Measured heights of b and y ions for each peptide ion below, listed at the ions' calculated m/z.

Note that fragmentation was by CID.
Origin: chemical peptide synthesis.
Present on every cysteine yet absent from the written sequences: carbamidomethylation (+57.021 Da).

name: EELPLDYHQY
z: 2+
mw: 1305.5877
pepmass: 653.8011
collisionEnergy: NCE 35
masses: [1177.552, 1125.521, 1048.510, 997.463, 935.426, 860.404, 838.373, 725.289, 697.340, 610.262, 589.280, 582.313, 563.264, 524.759, 499.235, 468.217, 447.199, 419.690, 372.177, 310.140, 259.092]
heights: [1, 1, 6, 1, 67, 2, 5, 28, 4, 22, 1, 2, 1, 20, 1, 100, 12, 1, 8, 2, 9]
ann: ["y9", "b9", "y8", "b8", "y7", "b7", "y6", "y5", "b6", "y4", "y9^2", "b5", "b9^2", "y8^2", "b8^2", "y7^2", "y3", "y6^2", "b3", "y2", "b2"]

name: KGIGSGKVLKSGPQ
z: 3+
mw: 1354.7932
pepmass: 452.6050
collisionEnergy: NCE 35
masses: [1057.600, 1000.579, 968.625, 913.547, 856.525, 840.530, 728.430, 727.446, 629.362, 628.378, 614.356, 605.369, 585.846, 556.843, 528.332, 516.278, 500.283, 484.816, 457.277, 443.261, 420.769, 388.183, 364.719, 364.227, 356.229, 315.184, 314.692, 301.151, 299.208, 250.645, 244.129, 186.124, 147.076]
heights: [1, 1, 1, 1, 1, 1, 13, 1, 40, 18, 100, 14, 8, 2, 1, 16, 8, 4, 1, 2, 12, 3, 21, 21, 7, 3, 3, 1, 1, 1, 2, 2, 1]
ann: ["y11", "y10", "b10", "y9", "y8", "b9", "y7", "b8", "y6", "b7", "y13^2", "b13^2", "y12^2", "b12^2", "b11^2", "y5", "b6", "b10^2", "y9^2", "b5", "b9^2", "y4", "y7^2", "b8^2", "b4", "y6^2", "b7^2", "y3", "b3", "b6^2", "y2", "b2", "y1"]

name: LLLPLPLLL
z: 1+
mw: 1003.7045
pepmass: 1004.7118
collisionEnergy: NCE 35
masses: [891.628, 873.617, 778.544, 760.533, 665.460, 647.449, 568.407, 550.396, 455.323, 437.312, 358.270, 340.259]
heights: [2, 78, 28, 43, 100, 17, 4, 23, 43, 10, 1, 1]
ann: ["y8", "b8", "y7", "b7", "y6", "b6", "y5", "b5", "y4", "b4", "y3", "b3"]

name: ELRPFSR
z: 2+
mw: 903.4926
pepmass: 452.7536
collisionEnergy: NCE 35
masses: [775.457, 730.388, 662.373, 643.356, 506.272, 496.288, 409.219, 399.235, 388.232, 331.690, 322.182, 262.151, 253.640, 243.134, 175.119]
heights: [2, 4, 6, 2, 24, 1, 3, 6, 100, 2, 1, 2, 5, 3, 5]
ann: ["y6", "b6", "y5", "b5", "y4", "b4", "y3", "b3", "y6^2", "y5^2", "b5^2", "y2", "y4^2", "b2", "y1"]

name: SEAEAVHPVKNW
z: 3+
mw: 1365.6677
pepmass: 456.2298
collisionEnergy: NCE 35
masses: [950.521, 879.484, 780.415, 724.326, 643.356, 640.325, 587.267, 581.796, 575.804, 540.285, 488.199, 475.764, 447.235, 440.245, 417.162, 411.193, 390.711, 362.667, 322.182, 319.140, 288.119, 224.121, 217.082, 205.097]
heights: [1, 1, 1, 1, 3, 3, 1, 1, 100, 16, 1, 5, 7, 5, 2, 1, 3, 2, 2, 1, 3, 1, 21, 1]
ann: ["y8", "y7", "y6", "b7", "y5", "y11^2", "b6", "b11^2", "y10^2", "y9^2", "b5", "y8^2", "y3", "y7^2", "b4", "b8^2", "y6^2", "b7^2", "y5^2", "y2", "b3", "y3^2", "b2", "y1"]

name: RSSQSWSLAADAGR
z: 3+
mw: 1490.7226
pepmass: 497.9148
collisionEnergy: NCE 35
masses: [1003.496, 932.458, 819.374, 760.395, 732.342, 673.363, 668.318, 659.313, 630.802, 624.802, 595.283, 581.286, 560.279, 546.263, 537.770, 517.257, 502.251, 489.242, 473.741, 466.733, 459.231, 418.204, 410.191, 380.701, 366.675, 337.185, 331.172, 303.178, 280.643, 273.635, 245.124, 244.140, 232.140, 230.119, 209.606, 175.119, 166.090, 152.092]
heights: [1, 6, 8, 10, 9, 15, 1, 5, 22, 2, 17, 1, 66, 4, 40, 2, 6, 100, 3, 44, 6, 42, 13, 9, 9, 10, 1, 11, 4, 1, 3, 2, 8, 1, 1, 3, 3, 1]
ann: ["b9", "b8", "b7", "y8", "b6", "y7", "y13^2", "b13^2", "b12^2", "y12^2", "b11^2", "y11^2", "y6", "b5", "b10^2", "y10^2", "b9^2", "y5", "y9^2", "b8^2", "b4", "y4", "b7^2", "y8^2", "b6^2", "y7^2", "b3", "y3", "y6^2", "b5^2", "y5^2", "b2", "y2", "b4^2", "y4^2", "y1", "b3^2", "y3^2"]

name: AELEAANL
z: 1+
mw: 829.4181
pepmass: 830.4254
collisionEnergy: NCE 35
masses: [759.388, 699.331, 630.346, 585.288, 517.262, 514.251, 443.214, 388.219, 317.182, 314.171, 246.145]
heights: [1, 74, 20, 100, 7, 29, 8, 8, 1, 13, 1]
ann: ["y7", "b7", "y6", "b6", "y5", "b5", "b4", "y4", "y3", "b3", "y2"]

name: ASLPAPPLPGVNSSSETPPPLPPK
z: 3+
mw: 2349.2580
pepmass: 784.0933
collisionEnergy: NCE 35
masses: [1702.865, 1605.812, 1504.764, 1375.722, 1288.690, 1236.647, 1201.658, 1149.615, 1140.118, 1114.625, 1096.602, 1040.060, 1000.583, 991.533, 975.551, 956.015, 907.488, 901.514, 846.508, 844.493, 802.420, 747.440, 745.461, 725.383, 675.849, 648.408, 634.356, 618.827, 575.311, 551.355, 537.303, 531.795, 488.279, 454.302, 440.250, 373.234, 369.213, 341.218, 324.708, 276.181, 272.160, 244.166]
heights: [1, 1, 1, 1, 1, 1, 1, 1, 1, 2, 1, 100, 3, 5, 4, 95, 4, 2, 7, 2, 8, 20, 10, 64, 7, 4, 2, 2, 1, 1, 1, 1, 1, 2, 34, 5, 4, 14, 1, 1, 5, 1]
ann: ["b18", "b17", "b16", "b15", "b14", "y12", "b13", "y11", "y23^2", "b12", "y22^2", "y21^2", "b11", "y20^2", "y9", "y19^2", "y18^2", "b10", "y8", "b9", "y16^2", "b8", "y7", "y14^2", "y13^2", "y6", "b7", "y12^2", "y11^2", "y5", "b6", "y10^2", "y9^2", "y4", "b5", "y7^2", "b4", "y3", "y6^2", "y5^2", "b3", "y2"]

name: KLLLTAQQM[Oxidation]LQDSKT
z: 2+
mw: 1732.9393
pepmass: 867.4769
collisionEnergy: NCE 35
masses: [1605.852, 1492.768, 1486.793, 1399.761, 1379.683, 1284.734, 1266.599, 1165.552, 1156.676, 1094.515, 1043.592, 966.456, 896.556, 838.398, 807.948, 803.429, 768.498, 746.887, 743.900, 700.384, 691.362, 690.345, 642.871, 640.439, 633.803, 583.280, 578.278, 569.402, 547.761, 522.299, 483.732, 468.354, 450.219, 448.782, 355.270, 335.193, 248.160, 242.186]
heights: [6, 20, 29, 100, 33, 60, 77, 58, 51, 33, 30, 22, 30, 30, 46, 13, 42, 11, 17, 7, 28, 4, 6, 34, 4, 2, 20, 28, 2, 3, 1, 38, 33, 1, 17, 26, 2, 1]
ann: ["y14", "y13", "b13", "b12", "y12", "b11", "y11", "y10", "b10", "y9", "b9", "y8", "b8", "y7", "b14^2", "y14^2", "b7", "y13^2", "b13^2", "b12^2", "y6", "y12^2", "b11^2", "b6", "y11^2", "y10^2", "y5", "b5", "y9^2", "b9^2", "y8^2", "b4", "y4", "b8^2", "b3", "y3", "y2", "b2"]

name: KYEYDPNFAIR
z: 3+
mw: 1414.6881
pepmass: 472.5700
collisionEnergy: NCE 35
masses: [1128.500, 1057.463, 995.495, 910.394, 832.431, 796.351, 717.404, 699.298, 644.304, 621.295, 620.352, 584.271, 564.753, 562.772, 529.235, 506.309, 498.251, 455.701, 421.208, 416.719, 398.679, 359.240, 359.206, 310.679, 292.639, 292.166, 288.203, 253.658, 180.124, 175.119]
heights: [1, 1, 1, 12, 1, 3, 3, 50, 1, 2, 3, 5, 6, 1, 26, 30, 1, 20, 6, 3, 4, 100, 100, 1, 1, 1, 26, 7, 1, 3]
ann: ["b9", "b8", "y8", "b7", "y7", "b6", "y6", "b5", "y10^2", "b10^2", "y5", "b4", "b9^2", "y9^2", "b8^2", "y4", "y8^2", "b7^2", "b3", "y7^2", "b6^2", "y3", "y6^2", "y5^2", "b4^2", "b2", "y2", "y4^2", "y3^2", "y1"]

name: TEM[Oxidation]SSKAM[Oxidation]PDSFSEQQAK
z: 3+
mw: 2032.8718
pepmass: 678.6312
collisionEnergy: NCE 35
masses: [1688.678, 1354.594, 1344.545, 1283.557, 1197.476, 1136.522, 1110.444, 1039.469, 944.390, 924.442, 908.872, 902.398, 898.365, 844.843, 837.410, 828.880, 785.364, 780.813, 751.329, 741.848, 716.292, 690.342, 680.292, 642.282, 603.310, 599.242, 568.765, 555.726, 552.197, 520.238, 498.212, 474.267, 465.165, 462.725, 449.686, 419.209, 378.133, 376.168, 346.208, 231.098, 218.150]
heights: [1, 1, 1, 1, 1, 12, 1, 1, 4, 12, 1, 100, 20, 1, 9, 31, 7, 2, 2, 3, 2, 18, 1, 5, 6, 4, 26, 8, 2, 1, 1, 4, 1, 1, 10, 2, 2, 1, 2, 8, 1]
ann: ["b15", "y12", "b12", "y11", "b11", "y10", "b10", "y9", "b17^2", "y8", "b16^2", "y16^2", "b8", "b15^2", "y7", "y15^2", "y14^2", "b14^2", "b7", "y13^2", "b13^2", "y6", "b6", "y11^2", "y5", "b11^2", "y10^2", "b10^2", "b5", "y9^2", "b9^2", "y4", "b4", "y8^2", "b8^2", "y7^2", "b3", "b7^2", "y3", "b2", "y2"]